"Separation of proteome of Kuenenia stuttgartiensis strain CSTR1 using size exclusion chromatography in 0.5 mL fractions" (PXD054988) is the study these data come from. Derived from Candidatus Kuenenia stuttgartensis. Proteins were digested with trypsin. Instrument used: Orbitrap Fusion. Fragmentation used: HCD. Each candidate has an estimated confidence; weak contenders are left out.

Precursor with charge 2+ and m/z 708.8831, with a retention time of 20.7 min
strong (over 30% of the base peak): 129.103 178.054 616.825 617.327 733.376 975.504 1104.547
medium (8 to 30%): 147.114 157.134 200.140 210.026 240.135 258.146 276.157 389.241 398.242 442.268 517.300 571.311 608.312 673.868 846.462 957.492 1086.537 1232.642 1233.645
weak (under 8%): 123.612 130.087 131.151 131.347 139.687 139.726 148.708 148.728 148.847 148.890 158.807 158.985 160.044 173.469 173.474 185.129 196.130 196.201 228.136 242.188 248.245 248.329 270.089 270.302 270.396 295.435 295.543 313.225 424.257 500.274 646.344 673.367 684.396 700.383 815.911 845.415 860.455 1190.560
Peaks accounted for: 147.114 [y1 +K], 276.157 [y2 +E], 389.241 [y3 +L], 517.300 [y4 +Q], 646.344 [y5 +E], 733.376 [y6 +S], 846.462 [y7 +L], 975.504 [y8 +E], 1104.547 [y9 +E], 1232.642 [y10 +K], 616.825 [y10^2], 673.367 [y11^2 +L], 185.129 [b2 +AL], 313.225 [b3 +K], 442.268 [b4 +E], 571.311 [b5 +E], 684.396 [b6 +L], 129.103 [y1-H2O], 130.087 [y1-NH3], 258.146 [y2-H2O], 500.274 [y4-NH3], 957.492 [y8-H2O], 1086.537 [y9-H2O], 608.312 [y10-NH3^2], 424.257 [b4-H2O], 157.134 [a2], 242.188 [internal LK], 617.327 [y10^2+i], 673.868 [y11^2+i], 1233.645 [y10+i]
Putative peptide: ALKEELSEQLEK
Confidence in the match: 99%
Formula: C61H105N15O23
Precursor error: +0.6 ppm
Explained intensity: 72%
Bond coverage: 11 of 11
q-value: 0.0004
Protein match: CO-methylating acetyl-CoA synthase (acsB, Q1PYY9)
Protein's organism: Kuenenia stuttgartiensis